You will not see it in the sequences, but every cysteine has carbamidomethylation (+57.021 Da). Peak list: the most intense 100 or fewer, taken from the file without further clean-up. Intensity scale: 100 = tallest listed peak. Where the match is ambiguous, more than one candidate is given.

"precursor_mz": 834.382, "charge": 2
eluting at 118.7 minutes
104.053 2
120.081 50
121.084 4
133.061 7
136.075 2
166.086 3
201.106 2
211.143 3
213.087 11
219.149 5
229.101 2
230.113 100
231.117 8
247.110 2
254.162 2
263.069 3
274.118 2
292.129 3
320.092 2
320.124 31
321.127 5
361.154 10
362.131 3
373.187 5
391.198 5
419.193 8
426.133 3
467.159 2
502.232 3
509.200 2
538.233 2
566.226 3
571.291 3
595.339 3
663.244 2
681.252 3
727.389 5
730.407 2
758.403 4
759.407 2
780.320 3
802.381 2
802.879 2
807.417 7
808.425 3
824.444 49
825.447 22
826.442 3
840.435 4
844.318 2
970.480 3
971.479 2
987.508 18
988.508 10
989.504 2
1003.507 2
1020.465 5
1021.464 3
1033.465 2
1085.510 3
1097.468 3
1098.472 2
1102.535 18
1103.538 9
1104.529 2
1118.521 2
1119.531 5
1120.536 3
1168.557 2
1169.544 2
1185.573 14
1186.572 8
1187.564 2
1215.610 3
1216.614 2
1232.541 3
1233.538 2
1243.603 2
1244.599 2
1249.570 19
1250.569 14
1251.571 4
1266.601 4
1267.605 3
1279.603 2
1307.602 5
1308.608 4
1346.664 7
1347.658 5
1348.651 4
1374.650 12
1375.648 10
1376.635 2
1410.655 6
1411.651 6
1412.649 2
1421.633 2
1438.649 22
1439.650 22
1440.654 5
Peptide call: GDFVM(+15.99)DYPRPIMPN
ID confidence: 99%
Backbone bonds with an ion: 10 of 13
Stretches of unproven order: G1-F3, P10-I11
Explained peaks:
m/z 133.06: y1
m/z 230.11: y2
m/z 361.15: y3
m/z 571.29: y5
m/z 727.39: y6
m/z 824.44: y7
m/z 987.51: y8
m/z 1102.54: y9
m/z 1249.57: y10
m/z 320.12: b3
m/z 419.19: b4
m/z 566.23: b5
m/z 681.25: b6
m/z 844.32: b7
m/z 1097.47: b9
m/z 1307.60: b11
m/z 1438.65: b12
m/z 213.09: y2-NH3
m/z 807.42: y7-NH3
m/z 970.48: y8-NH3
m/z 1085.51: y9-NH3
m/z 1185.57: y10-CH4SO
m/z 1232.54: y10-NH3
m/z 502.23: b5-CH4SO
m/z 663.24: b6-H2O
m/z 780.32: b7-CH4SO
m/z 1243.60: b11-CH4SO
m/z 1374.65: b12-CH4SO
m/z 1421.63: b12-NH3
m/z 292.13: a3
m/z 391.20: a4
m/z 538.23: a5
m/z 1410.66: a12
m/z 802.38: precursor-CH4SO²⁺
m/z 201.11: int(MP-CO)
m/z 211.14: int(PI)
m/z 229.10: int(MP)
m/z 247.11: int(VM(+15.99))
m/z 254.16: int(PR)
m/z 263.07: int(M(+15.99)D)
m/z 426.13: int(M(+15.99)DY)
m/z 595.34: int(PRPIM)
m/z 104.05: imm(M)
m/z 120.08: imm(F)
m/z 136.08: imm(Y)
m/z 121.08: imm(F) isotope
m/z 231.12: y2 isotope
m/z 321.13: b3 isotope
m/z 802.88: precursor-CH4SO²⁺ isotope
m/z 808.43: y7-NH3 isotope
m/z 825.45: y7 isotope
m/z 971.48: y8-NH3 isotope
m/z 988.51: y8 isotope
m/z 989.50: y8 2nd isotope
m/z 1098.47: b9 isotope
m/z 1103.54: y9 isotope
m/z 1186.57: y10-CH4SO isotope
m/z 1233.54: y10-NH3 isotope
m/z 1244.60: b11-CH4SO isotope
m/z 1250.57: y10 isotope
m/z 1251.57: y10 2nd isotope
m/z 1308.61: b11 isotope
m/z 1375.65: b12-CH4SO isotope
m/z 1411.65: a12 isotope
m/z 1412.65: a12 2nd isotope
m/z 1439.65: b12 isotope
m/z 1440.65: b12 2nd isotope

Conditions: Organism(s): Homo sapiens. Recorded for this sample: method: Q Exactive, LC-MS/MS. Method used for fragmentation: HCD.